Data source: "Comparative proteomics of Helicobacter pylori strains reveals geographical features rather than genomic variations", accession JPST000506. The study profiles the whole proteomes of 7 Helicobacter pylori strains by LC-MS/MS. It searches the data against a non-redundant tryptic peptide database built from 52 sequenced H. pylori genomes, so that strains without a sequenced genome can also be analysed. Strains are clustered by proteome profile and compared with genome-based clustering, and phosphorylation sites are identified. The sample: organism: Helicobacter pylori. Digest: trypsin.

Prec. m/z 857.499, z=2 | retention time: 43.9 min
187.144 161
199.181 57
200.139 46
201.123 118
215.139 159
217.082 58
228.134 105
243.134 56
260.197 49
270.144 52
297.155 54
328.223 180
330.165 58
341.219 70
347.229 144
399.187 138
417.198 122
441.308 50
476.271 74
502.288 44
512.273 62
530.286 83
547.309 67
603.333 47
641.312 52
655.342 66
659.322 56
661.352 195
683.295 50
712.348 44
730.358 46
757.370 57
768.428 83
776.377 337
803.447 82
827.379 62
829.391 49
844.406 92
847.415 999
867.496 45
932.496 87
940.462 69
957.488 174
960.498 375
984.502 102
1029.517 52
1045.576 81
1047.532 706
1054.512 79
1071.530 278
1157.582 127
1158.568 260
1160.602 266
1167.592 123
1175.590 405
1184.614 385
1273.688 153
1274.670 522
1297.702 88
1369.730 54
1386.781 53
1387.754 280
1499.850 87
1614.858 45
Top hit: TLLILDLESILDDLK
Confidence: very high, 99%
Also possible: none in contention
Modifications: none | Calculated monoisotopic mass: 1712.9812 Da | Explained intensity: 16% | Cleavages seen: 9 of 14 | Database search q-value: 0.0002 | From protein: Chemotaxis protein CheV3 (cheV3, O25154)
Marked peaks:
187.144 161 a2
199.181 57 n/a
200.139 46 n/a
201.123 118 n/a
215.139 159 b2
217.082 58 n/a
228.134 105 n/a
243.134 56 n/a
260.197 49 y2
270.144 52 n/a
297.155 54 n/a
328.223 180 b3
330.165 58 n/a
341.219 70 n/a
347.229 144 n/a
399.187 138 n/a
417.198 122 n/a
441.308 50 b4
476.271 74 n/a
502.288 44 n/a
512.273 62 n/a
530.286 83 n/a
547.309 67 n/a
603.333 47 y5
641.312 52 n/a
655.342 66 n/a
659.322 56 n/a
661.352 195 n/a
683.295 50 n/a
712.348 44 n/a
730.358 46 n/a
757.370 57 n/a
768.428 83 n/a
776.377 337 n/a
803.447 82 y7
827.379 62 n/a
829.391 49 n/a
844.406 92 n/a
847.415 999 n/a
867.496 45 n/a
932.496 87 y8
940.462 69 n/a
957.488 174 n/a
960.498 375 n/a
984.502 102 n/a
1029.517 52 n/a
1045.576 81 y9
1047.532 706 n/a
1054.512 79 n/a
1071.530 278 n/a
1157.582 127 n/a
1158.568 260 n/a
1160.602 266 y10
1167.592 123 n/a
1175.590 405 n/a
1184.614 385 n/a
1273.688 153 y11
1274.670 522 n/a
1297.702 88 n/a
1369.730 54 n/a
1386.781 53 y12
1387.754 280 n/a
1499.850 87 y13
1614.858 45 n/a
Probably co-isolated: SLSEIEANINILVQSIADNAESIK (3+), giving b2 (201.123) | y3 (347.229) | b4 (417.198) | y4 (476.271) | y5 (547.309) | b6 (659.322) | y6 (661.352) | b7 (730.358) | y7 (776.377) | b8 (844.406) | y8 (847.415) | b9 (957.488) | y9 (960.498) | y10 (1047.532) | b10 (1071.530) | y11 (1175.590) | b11 (1184.614) | b12 (1297.702) | y15 (1614.858)